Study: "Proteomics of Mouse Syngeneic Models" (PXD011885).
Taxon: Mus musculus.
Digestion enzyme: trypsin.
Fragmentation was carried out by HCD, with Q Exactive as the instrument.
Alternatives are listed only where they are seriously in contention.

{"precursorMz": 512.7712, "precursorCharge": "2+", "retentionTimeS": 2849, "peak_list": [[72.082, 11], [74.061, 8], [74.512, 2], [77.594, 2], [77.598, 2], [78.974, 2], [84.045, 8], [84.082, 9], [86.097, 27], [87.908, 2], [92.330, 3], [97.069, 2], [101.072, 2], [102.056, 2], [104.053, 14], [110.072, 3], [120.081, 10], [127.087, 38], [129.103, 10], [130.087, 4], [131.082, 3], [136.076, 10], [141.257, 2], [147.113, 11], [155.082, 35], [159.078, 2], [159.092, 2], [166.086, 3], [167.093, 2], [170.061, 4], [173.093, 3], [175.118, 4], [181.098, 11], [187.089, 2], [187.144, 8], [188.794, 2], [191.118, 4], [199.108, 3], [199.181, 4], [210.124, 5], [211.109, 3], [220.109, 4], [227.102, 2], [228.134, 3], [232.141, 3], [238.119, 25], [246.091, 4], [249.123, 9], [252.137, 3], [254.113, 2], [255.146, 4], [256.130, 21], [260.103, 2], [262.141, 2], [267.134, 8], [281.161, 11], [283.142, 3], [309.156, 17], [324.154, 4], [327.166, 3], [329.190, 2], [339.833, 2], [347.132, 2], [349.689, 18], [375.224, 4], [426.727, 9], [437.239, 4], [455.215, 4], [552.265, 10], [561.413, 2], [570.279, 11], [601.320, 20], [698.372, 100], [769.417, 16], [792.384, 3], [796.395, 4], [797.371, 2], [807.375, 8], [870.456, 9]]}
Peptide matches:
1. GPTAPPELDK [0.99]
Modified residues: none; Chemical formula: C45H73N11O16; Calculated mass: 1023.5237 Da; Share of listed intensity explained: 68%; Organism: Mus musculus; Order taken from the database: G1-P2, P6-E7
Assigned peaks:
ion	m/z
imm. T	74.06
imm. E-H2O	84.05
imm. K-NH3	84.08
imm. L/I	86.10
imm. E	102.06
a2	127.09
y1-H2O	129.10
y1-NH3	130.09
y1	147.11
b2	155.08
internal TA	173.09
internal PT-H2O	181.10
internal PT	199.11
internal PE	227.10
a3	228.13
b3-H2O	238.12
b3	256.13
y2	262.14
b4-H2O	309.16
internal PPE	324.15
b4	327.17
y6(2+)	349.69
y3	375.22
y8-H2O(2+)	426.73
internal PPEL	437.24
internal PELD	455.22
internal PPELD	552.27
y5	601.32
y6	698.37
y7	769.42
y8	870.46